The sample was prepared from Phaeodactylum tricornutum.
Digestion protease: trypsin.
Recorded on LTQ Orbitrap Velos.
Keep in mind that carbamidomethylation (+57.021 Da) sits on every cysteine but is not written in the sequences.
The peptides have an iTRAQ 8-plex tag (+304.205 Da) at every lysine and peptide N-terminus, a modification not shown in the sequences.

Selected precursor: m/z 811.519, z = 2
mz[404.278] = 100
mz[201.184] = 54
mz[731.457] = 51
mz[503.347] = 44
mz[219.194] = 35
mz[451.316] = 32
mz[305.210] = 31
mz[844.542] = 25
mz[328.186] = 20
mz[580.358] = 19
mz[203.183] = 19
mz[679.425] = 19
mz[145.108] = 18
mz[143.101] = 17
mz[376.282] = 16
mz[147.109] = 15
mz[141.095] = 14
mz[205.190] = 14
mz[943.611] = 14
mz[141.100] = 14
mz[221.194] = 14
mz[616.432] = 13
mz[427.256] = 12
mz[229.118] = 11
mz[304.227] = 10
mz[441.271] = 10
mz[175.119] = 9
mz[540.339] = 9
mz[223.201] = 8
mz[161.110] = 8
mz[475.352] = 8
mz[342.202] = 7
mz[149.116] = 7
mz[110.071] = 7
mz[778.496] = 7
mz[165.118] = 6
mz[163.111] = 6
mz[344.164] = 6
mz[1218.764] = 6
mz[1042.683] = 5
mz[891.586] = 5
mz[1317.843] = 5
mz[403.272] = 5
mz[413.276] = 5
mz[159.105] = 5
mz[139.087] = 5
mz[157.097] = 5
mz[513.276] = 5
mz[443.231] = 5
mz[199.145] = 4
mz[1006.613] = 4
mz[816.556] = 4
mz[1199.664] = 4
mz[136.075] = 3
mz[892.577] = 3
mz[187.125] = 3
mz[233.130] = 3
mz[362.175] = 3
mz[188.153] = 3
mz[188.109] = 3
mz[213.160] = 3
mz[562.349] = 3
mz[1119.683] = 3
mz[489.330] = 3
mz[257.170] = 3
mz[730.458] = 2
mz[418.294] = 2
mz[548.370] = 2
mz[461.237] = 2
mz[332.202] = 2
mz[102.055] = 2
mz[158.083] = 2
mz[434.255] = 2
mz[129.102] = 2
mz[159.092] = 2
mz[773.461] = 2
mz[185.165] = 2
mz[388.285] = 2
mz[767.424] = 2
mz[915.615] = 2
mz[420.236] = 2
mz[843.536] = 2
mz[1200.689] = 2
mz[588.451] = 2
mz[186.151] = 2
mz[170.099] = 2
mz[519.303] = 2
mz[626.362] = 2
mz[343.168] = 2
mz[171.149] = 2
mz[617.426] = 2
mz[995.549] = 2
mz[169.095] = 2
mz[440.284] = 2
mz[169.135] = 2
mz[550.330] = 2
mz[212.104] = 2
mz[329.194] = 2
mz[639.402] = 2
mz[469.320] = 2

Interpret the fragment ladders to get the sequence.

At charge 2+, a precursor m/z of 811.519 gives a neutral mass of 1621.023 Da.

Starting from water plus a proton (19.018), the y series reads from the C-terminus:
y1 451.316: +432.298 = K(+304.21)
y2 580.358: +129.042 = E
y3 679.425: +99.067 = V
y4 778.496: +99.071 = V
y5 891.586: +113.090 = L/I
y6 1006.613: +115.027 = D
y7 1119.683: +113.070 = L/I
y8 1218.764: +99.081 = V
Difference between MH+ and the last y ion: 403.27 = V with the terminal +304.21

b-ion ladder, read starting at the N-terminus, from a single proton (1.007):
b1 404.278: +403.271 = V with the terminal +304.21
b2 503.347: +99.069 = V
b3 616.432: +113.085 = L/I
b4 731.457: +115.025 = D
b5 844.542: +113.085 = L/I
b6 943.611: +99.069 = V
b7 1042.683: +99.072 = V
Final b -> MH+ less water: 561.34 = a gap (could be E + K(+304.21), in either order)

The peptide matched here is VVIDLVVEK; its mass is calculated as 1621.028 Da. Note that the steps do not separate L from I.

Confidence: 0.99
What each peak is:
m/z 102.06: Imm-E
m/z 171.15: internal VV-CO
m/z 185.17: internal VI-CO
m/z 199.15: internal VV
m/z 213.16: internal VI
m/z 229.12: internal ID
m/z 305.21: tag ion
m/z 328.19: internal VID
m/z 342.20: internal IDL
m/z 376.28: a1
m/z 404.28: b1
m/z 427.26: internal DLVV
m/z 441.27: internal VIDL
m/z 451.32: y1
m/z 475.35: a2
m/z 503.35: b2
m/z 562.35: y2-H2O
m/z 580.36: y2
m/z 616.43: b3
m/z 679.43: y3
m/z 731.46: b4
m/z 778.50: y4
m/z 844.54: b5
m/z 891.59: y5
m/z 915.62: a6
m/z 943.61: b6
m/z 1006.61: y6
m/z 1042.68: b7
m/z 1119.68: y7
m/z 1218.76: y8